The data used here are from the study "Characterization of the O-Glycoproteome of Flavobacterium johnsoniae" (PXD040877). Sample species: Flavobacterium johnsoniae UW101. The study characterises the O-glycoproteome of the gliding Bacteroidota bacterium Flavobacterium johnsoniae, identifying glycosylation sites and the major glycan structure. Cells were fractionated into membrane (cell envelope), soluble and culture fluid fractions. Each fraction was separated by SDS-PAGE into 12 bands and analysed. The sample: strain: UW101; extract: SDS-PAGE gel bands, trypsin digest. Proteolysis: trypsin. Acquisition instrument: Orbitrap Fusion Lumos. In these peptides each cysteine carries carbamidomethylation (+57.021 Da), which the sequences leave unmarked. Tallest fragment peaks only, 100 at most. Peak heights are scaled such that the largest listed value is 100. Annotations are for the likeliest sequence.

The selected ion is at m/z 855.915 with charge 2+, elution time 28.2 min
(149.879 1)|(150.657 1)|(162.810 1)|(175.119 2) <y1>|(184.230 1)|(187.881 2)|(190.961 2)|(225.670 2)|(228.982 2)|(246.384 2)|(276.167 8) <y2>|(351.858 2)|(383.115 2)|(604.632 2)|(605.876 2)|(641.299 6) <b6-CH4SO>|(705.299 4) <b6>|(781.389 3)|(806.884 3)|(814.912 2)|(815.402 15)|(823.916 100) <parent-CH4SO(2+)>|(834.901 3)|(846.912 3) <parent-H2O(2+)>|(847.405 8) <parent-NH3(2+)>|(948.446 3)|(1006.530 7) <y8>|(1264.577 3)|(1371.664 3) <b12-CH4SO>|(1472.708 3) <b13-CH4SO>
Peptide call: RTGQM(+15.99)DINIFNETR (60%)